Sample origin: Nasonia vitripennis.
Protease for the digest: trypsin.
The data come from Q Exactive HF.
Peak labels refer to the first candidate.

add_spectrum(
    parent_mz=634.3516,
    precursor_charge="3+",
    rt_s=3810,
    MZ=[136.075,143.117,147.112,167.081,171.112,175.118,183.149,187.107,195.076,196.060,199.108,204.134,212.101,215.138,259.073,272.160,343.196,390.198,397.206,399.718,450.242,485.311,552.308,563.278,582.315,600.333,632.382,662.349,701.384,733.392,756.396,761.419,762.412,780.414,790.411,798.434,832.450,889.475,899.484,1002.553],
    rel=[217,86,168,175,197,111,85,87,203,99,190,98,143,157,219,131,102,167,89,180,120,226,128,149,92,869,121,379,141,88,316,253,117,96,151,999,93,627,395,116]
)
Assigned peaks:
- imm Y, 136.075
- int(VA-CO), 143.117
- y1, 147.112
- int(VA), 171.112
- y2-NH3, 187.107
- int(TP), 199.108
- y2, 204.134
- int(IT), 215.138
- int(GIT), 272.160
- int(AGIT), 343.196
- y4, 390.198
- int(TPTP), 397.206
- y8^2+, 399.718
- y9^2+, 450.242
- b11^2+, 552.308
- b5, 563.278
- y6-H2O, 582.315
- y6, 600.333
- b6, 662.349
- y7, 701.384
- b7, 761.419
- y8-H2O, 780.414
- y8, 798.434
- b8, 832.450
- b9, 889.475
- y9, 899.484
- b10, 1002.553
Interpretation: DGKYVVVAGITPTPLGEGK
Match probability: 0.99
PTMs: none | Chemical formula: C86H141N21O27 | Theoretical neutral mass: 1900.0306 Da | Precursor error: +1.3 ppm | Share of listed intensity explained: 75% | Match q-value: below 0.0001 | Precursor neutral mass: 1900.033 Da | Order not fixed by the main ion series: D1-V5, P14-L15, G16-E17